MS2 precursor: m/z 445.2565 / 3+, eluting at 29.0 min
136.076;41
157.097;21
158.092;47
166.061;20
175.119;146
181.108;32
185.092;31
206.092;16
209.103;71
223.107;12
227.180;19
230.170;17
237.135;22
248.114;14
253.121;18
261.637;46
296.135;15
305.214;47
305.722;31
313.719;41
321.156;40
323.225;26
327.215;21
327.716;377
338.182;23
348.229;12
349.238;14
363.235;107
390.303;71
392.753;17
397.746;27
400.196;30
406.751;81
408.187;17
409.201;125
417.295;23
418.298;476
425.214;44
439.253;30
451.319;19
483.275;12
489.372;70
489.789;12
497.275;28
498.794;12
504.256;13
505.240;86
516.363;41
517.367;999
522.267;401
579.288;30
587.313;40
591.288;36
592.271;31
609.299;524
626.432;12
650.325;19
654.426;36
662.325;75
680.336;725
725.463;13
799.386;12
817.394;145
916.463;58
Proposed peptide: [TMTpro]-LVHASPSYR
Confidence: confident
Mods: a TMTpro tag on the N-terminus
Error: +0.1 ppm
Explained intensity: 92%
Backbone bonds with an ion: 8 of 8
Source protein: HECT-type E3 ubiquitin transferase (Herc1, E9PZP8)
Residues: 1498-1506
Taxon: Mus musculus
Measured neutral mass: 1332.748 Da
Order taken from the database: none
Fragment ions: 517.37 b2, 680.34 y6, 609.30 y5, 418.30 b1, 522.27 y4, 327.72 b3^2+, 175.12 y1, 817.39 y7, 409.20 y7^2+, 363.24 b4^2+, 505.24 y4-NH3, 406.75 b5^2+, 662.33 y6-H2O, 390.30 a1, 209.10 int. HA, 489.37 a2, 916.46 y8, 305.21 cleaved tag, 158.09 y1-NH3, 261.64 y4^2+, 425.21 y3, 136.08 imm(Y), 321.16 y2-NH3, 591.29 y5-H2O, 654.43 b3, 181.11 int. HA-CO, 185.09 int. SP, 592.27 y5-NH3, 400.20 y7-H2O^2+, 439.25 parent-H2O^3+, 397.75 b5-H2O^2+, 338.18 y2, 237.14 int. VH, 157.10 int. SP-CO, 253.12 y4-NH3^2+, 408.19 y3-NH3, 296.14 int. HAS, 504.26 y4-H2O, 725.46 b4, 498.79 b7^2+, 799.39 y7-H2O, 489.79 b7-H2O^2+, 626.43 a3

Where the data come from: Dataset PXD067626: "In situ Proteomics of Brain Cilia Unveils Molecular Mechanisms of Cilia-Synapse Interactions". The sample was taken from Mus musculus. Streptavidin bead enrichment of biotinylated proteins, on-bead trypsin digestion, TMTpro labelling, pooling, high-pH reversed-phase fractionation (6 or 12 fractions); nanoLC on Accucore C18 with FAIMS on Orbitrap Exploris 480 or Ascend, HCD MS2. Conditions of this sample: extract: streptavidin-enriched biotinylated proteins; fraction: fraction 11. Proteins were proteolysed with trypsin. Tandem mass spectra were obtained by HCD.